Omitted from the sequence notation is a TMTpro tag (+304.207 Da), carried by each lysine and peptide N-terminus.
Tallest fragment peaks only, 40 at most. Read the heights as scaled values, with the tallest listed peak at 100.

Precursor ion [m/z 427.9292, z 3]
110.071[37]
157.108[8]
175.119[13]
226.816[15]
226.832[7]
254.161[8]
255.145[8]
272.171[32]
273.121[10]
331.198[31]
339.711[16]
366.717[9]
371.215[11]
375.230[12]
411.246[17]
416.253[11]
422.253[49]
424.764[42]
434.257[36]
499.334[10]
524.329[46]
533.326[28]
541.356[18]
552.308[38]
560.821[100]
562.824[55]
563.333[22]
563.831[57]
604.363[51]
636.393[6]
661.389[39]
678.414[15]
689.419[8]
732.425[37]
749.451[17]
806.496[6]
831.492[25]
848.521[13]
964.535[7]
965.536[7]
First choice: EVAHLRPR
Chance of being right: 0.99
Formula: C50[13C]7H97N17[15N]2O14 | Error: +1.5 ppm | Share of listed intensity explained: 64% | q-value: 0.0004 | Order not fixed by the main ion series: L5-R6
Annotation: 604.363: b3+, 422.253: p-NH3+++, 524.329: y4-NH3+, 424.764: y7++, 661.389: y5-NH3+, 110.071: imm(H), 732.425: y6-NH3+, 434.257: b1+, 272.171: y2+, 331.198: y5-NH3++, 533.326: b2+, 831.492: y7-NH3+, 541.356: y4+, 749.451: y6+, 411.246: y3-NH3+, 339.711: y5++, 678.414: y5+, 175.119: y1+, 848.521: y7+, 375.230: y6++, 416.253: y7-NH3++, 371.215: b4++, 366.717: y6-NH3++, 254.161: y2-H2O+, 157.108: y1-H2O+, 255.145: y2-NH3+

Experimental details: The sample was digested using trypsin. The mass spectrometer was Orbitrap Fusion Lumos.